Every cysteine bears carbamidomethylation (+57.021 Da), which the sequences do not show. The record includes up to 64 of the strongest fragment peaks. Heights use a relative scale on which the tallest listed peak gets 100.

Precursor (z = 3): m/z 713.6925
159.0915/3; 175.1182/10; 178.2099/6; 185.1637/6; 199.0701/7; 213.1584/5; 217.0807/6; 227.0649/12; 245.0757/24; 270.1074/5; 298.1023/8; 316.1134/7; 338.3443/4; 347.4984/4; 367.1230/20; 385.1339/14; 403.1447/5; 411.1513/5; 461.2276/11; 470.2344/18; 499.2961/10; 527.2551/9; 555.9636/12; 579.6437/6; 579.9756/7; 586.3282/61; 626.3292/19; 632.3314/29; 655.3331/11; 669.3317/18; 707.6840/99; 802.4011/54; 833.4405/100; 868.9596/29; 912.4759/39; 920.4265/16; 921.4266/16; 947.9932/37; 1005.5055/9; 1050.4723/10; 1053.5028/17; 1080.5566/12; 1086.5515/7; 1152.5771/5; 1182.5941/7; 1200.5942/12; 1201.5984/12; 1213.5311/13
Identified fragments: y1 (175.1182), int IV-CO (185.1637), int IV (213.1584), a2 (217.0807), b2-H2O (227.0649), b2 (245.0757), b3-H2O (298.1023), b3 (316.1134), b4-H2O (385.1339), b4 (403.1447), y8-H2O^2 (461.2276), y8^2 (470.2344), y4 (499.2961), y10^2 (527.2551), y5 (586.3282), y18^3 (632.3314), b13^2 (669.3317), prec-H2O^3 (707.6840), y7 (802.4011), y15^2 (833.4405), y16^2 (868.9596), y17^2 (912.4759), y18^2 (947.9932), y19^2 (1005.5055), y10 (1053.5028), b10 (1086.5515), y11 (1152.5771), b12-H2O (1182.5941), b12 (1200.5942), b12 13C (1201.5984)
Peptide call: EDASAPFRIVGGHTDSPNLR, firm, 99%
Mods: none
Molecular formula: C91H143N29O31
Theoretical neutral mass: 2138.0505 Da
Explained intensity: 79%
Bonds covered: 12 of 19
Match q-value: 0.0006
Protein's organism: Mycolicibacterium smegmatis
Measured neutral mass: 2138.056 Da
Peptide ends: one end was not made by the enzyme

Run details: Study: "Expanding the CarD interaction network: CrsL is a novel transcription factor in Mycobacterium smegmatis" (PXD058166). The sample was sourced from Mycolicibacterium smegmatis. Sample details: material: cells; genotype: ApeB-FLAG; treatment: anhydrotetracycline induction; dose: 10 ng/mL anhydrotetracycline; time: stationary phase (24 h); medium: Middlebrook 7H9 with 0.2% glycerol and 0.05% Tween 80; extract: anti-FLAG immunoprecipitation eluate. Proteins were proteolysed with trypsin. The instrument was Orbitrap Fusion Lumos, and the fragmentation method was HCD.